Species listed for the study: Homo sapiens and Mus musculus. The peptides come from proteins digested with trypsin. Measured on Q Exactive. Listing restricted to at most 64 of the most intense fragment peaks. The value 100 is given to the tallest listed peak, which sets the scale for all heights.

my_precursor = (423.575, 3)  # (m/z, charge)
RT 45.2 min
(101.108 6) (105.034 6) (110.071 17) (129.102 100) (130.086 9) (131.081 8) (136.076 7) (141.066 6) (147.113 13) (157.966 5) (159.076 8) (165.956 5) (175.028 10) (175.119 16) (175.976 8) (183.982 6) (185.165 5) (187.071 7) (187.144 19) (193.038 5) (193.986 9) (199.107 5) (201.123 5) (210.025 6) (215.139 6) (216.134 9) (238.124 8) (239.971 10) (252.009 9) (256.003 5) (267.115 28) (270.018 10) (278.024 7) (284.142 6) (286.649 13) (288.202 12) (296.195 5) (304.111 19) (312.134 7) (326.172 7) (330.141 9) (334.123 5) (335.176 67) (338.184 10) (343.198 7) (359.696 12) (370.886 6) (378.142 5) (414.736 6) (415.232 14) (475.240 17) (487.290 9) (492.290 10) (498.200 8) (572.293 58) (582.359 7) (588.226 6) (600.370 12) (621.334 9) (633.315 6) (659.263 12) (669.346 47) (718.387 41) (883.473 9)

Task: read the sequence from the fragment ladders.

The 3+ precursor at m/z 423.575 corresponds to a neutral mass of 1267.703 Da.

We read the y series from the C-terminus, starting from water plus a proton (19.018):
y1 175.119: +156.101 = R
y2 338.184: +163.065 = Y
y3 475.240: +137.056 = H
y4 572.293: +97.053 = P
y5 669.346: +97.053 = P
y7 883.473: +214.127 = a gap (could be L/I + T, in either order)
From: last y ion; to: whole peptide (MH+); difference: 385.24 = an unassigned stretch

b-ion ladder, read starting at the N-terminus, from a single proton (1.007):
b2 159.076: +158.069 = a gap (could be A + S, or G + T, in either order)
b 487.290: +328.214 = an unassigned stretch
b 600.370: +113.080 = L/I

b 159.076 plus y 883.473 differs from the neutral mass plus two protons by 227.17 = a gap (could be K + V, in either order)
b 487.290 plus y 883.473 differs from the neutral mass plus two protons by 101.05 = T

What the steps support is [158.069][227.17]TLPPHYR; they leave the rest open. L is written for L/I.

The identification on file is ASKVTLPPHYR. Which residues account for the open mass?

158.069 Da is AS, whose residues add up to 158.069.
227.17 Da is KV, whose residues add up to 227.163.
Peptide mass: 1267.704 Da (calculated).

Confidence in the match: firm
Peaks accounted for:
- y1, 175.119
- y2, 338.184
- y3, 475.240
- y3^2+, 238.124
- y4, 572.293
- y4^2+, 286.649
- y5, 669.346
- y5^2+, 335.176
- y7, 883.473
- y9^3+, 370.886
- b2, 159.076
- b5, 487.290
- b6, 600.370
- b2-18, 141.066
- b6-18, 582.359
- a2, 131.081
- imm. K, 101.108
- imm. H, 110.071
- imm. Y, 136.076